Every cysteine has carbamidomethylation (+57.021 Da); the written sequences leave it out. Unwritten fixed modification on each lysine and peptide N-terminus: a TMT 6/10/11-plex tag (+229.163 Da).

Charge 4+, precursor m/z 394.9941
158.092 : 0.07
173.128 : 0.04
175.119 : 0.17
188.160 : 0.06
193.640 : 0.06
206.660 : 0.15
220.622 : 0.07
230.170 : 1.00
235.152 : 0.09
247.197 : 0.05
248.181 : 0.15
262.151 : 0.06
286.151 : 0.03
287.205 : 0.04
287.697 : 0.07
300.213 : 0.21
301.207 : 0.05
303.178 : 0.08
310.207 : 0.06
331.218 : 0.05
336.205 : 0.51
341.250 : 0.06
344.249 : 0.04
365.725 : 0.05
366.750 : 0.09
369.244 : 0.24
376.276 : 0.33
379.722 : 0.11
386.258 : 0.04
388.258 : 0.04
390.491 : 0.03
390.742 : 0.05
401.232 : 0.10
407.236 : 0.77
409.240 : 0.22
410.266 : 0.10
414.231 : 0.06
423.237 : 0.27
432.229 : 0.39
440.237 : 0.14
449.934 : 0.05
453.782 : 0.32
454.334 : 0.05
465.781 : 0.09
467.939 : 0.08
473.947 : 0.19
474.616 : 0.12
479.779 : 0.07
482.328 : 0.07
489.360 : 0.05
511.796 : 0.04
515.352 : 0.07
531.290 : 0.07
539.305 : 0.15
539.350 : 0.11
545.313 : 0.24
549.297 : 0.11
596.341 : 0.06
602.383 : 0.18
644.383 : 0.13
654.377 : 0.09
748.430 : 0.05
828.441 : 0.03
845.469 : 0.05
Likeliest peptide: RLGDSSLSRK (prob. 99%)
Modifications: only the fixed ones | Precursor error: +0.7 ppm | Source protein: Eukaryotic translation initiation factor 3 subunit A (EIF3A, Q14152) | Measured neutral mass: 1575.947 Da
Matched peaks: 376.276: y1, 310.207: y3 2+, 366.750: y4 2+, 410.266: y5 2+, 453.782: y6 2+, 193.640: b1 2+, 336.205: b4 2+, 379.722: b5 2+, 845.469: b6, 423.237: b6 2+, 479.779: b7 2+, 401.232: b9 3+, 515.352: y2-NH3, 602.383: y3-NH3, 531.290: y8-NH3 2+, 482.328: b2-NH3, 539.350: b3-NH3, 654.377: b4-NH3, 828.441: b6-NH3, 414.231: b6-H2O 2+, 390.491: precursor-H2O 4+, 230.170: whole tag

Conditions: Sample organism: Homo sapiens. Experimental condition: material: lung tissue; clinical group: never-smoker lung adenocarcinoma without EGFR or ALK alteration; extract: tryptic peptides, high-pH reversed-phase fraction, global proteome; fraction: 10. Proteins were digested with trypsin. Recorded with HCD fragmentation (instrument: Q Exactive).